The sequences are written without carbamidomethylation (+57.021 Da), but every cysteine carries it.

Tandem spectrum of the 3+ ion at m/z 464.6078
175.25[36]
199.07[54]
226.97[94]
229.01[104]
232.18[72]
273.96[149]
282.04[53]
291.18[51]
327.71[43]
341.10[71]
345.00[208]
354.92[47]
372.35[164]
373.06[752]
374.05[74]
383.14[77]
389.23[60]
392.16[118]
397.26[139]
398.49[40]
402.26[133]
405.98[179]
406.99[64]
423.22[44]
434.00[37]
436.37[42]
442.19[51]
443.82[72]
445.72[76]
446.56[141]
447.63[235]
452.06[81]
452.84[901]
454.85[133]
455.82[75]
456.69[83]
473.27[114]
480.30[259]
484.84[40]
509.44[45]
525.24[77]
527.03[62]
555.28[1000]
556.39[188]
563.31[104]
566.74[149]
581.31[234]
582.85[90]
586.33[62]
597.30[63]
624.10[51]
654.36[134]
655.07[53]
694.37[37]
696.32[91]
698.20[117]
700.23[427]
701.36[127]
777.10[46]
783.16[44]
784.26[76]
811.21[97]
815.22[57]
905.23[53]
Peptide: LKVQGATLTGTFR (firm, 98%)
Mods: none | Matched intensity: 15% | Bonds covered: 5 of 12 | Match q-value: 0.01 | Measured neutral mass: 1390.802 Da
Ions assigned:
m/z 397.26: b8-18(2+)
m/z 405.98: b8(2+) or y3-17
m/z 423.22: y3
m/z 456.69: b9(2+)
m/z 480.30: y4
m/z 566.74: y11-18(2+)
m/z 581.31: y5
m/z 597.30: b6
m/z 694.37: y6
m/z 698.20: b7

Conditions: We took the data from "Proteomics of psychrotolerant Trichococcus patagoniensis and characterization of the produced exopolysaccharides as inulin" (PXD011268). The sample is from Trichococcus patagoniensis. Sample details: strain: DSM 18806T; material: cells; treatment: growth at 0 °C; extract: French press lysate, in-gel tryptic digest; fraction: gel slice a. Proteins were proteolysed with trypsin. The mass spectrometer used was LTQ Orbitrap, with CID as the fragmentation method. Fragment m/z values are accurate only to about 0.5.